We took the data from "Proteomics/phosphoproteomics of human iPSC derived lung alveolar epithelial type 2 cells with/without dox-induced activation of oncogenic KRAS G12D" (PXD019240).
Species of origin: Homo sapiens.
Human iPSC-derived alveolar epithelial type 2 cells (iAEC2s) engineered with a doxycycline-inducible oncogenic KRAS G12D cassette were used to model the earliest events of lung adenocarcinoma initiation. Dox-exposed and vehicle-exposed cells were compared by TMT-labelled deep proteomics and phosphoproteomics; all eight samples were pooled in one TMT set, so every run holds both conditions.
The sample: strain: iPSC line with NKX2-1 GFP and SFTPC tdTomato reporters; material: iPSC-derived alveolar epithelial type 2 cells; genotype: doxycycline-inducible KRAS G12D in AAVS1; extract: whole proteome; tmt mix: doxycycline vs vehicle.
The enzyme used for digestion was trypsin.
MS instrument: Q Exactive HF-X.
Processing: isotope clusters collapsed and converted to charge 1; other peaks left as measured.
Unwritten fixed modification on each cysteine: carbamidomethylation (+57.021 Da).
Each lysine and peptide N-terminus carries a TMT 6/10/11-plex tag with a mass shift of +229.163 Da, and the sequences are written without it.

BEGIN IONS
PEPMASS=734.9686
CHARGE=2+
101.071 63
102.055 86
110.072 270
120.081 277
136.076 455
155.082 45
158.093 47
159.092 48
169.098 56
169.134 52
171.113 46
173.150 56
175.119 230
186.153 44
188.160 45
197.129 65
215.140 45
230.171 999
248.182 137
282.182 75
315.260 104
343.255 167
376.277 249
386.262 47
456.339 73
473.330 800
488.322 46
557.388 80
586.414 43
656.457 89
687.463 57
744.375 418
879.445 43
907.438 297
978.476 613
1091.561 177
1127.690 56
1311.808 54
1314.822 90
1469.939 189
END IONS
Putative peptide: LLTVPVETVLR, 90%
Calculated mass: 1467.9228 Da; Error: -0.1 ppm; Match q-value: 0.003; From protein: snRNA-activating protein complex subunit 4 (SNAPC4, Q5SXM2); Residues: 666-676; Organism: Homo sapiens; Measured neutral mass: 1467.923 Da
Explained peaks: 102.055 [imm(E)]; 158.093 [y1-NH3]; 175.119 [y1]; 230.171 [intact tag]; 315.260 [a1]; 343.255 [b1]; 456.339 [b2]; 488.322 [y4]; 557.388 [b3]; 656.457 [b4]